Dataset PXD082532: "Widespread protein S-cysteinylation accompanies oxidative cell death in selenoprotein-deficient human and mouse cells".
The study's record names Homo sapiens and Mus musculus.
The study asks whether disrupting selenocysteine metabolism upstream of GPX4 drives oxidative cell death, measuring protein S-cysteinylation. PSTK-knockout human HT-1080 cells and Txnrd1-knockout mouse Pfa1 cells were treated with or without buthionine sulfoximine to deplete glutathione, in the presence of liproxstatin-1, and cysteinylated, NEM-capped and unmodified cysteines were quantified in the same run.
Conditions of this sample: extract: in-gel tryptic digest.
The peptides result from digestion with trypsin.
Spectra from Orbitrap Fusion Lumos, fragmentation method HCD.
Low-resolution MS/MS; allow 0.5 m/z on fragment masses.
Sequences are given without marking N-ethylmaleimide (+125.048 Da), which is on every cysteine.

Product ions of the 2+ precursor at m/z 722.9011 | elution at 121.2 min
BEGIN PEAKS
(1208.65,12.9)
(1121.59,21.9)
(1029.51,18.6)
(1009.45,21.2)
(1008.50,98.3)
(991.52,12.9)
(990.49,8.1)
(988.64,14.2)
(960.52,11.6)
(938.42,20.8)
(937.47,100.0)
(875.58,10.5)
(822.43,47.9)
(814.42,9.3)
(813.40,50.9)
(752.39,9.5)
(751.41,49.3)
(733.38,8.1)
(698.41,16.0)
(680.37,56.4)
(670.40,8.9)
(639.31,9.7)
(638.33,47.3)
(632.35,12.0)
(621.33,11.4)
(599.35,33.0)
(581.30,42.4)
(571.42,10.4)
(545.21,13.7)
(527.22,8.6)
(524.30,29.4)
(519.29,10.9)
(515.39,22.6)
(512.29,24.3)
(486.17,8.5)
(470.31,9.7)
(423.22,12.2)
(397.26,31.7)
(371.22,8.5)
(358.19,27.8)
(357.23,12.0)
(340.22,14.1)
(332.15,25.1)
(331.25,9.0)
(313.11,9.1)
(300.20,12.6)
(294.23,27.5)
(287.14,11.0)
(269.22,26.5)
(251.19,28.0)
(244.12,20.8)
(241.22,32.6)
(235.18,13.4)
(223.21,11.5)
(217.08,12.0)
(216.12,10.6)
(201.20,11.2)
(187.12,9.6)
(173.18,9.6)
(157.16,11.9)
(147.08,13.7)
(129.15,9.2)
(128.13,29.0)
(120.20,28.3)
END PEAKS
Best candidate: [+42.0106]-EDAVLYLLEIPK
Chance of being right: 0.35
Measured neutral mass: 1443.788 Da
Marked peaks: 147.08 -> y(1) | 244.12 -> y(2) | 357.23 -> y(3) | 486.17 -> y(4) | 599.35 -> y(5) | 875.58 -> y(7) | 988.64 -> y(8) | 287.14 -> b(2) | 358.19 -> b(3) | 733.38 -> b(6) | 581.30 -> y(5)-H2O | 340.22 -> b(3)-H2O or y(3)-NH3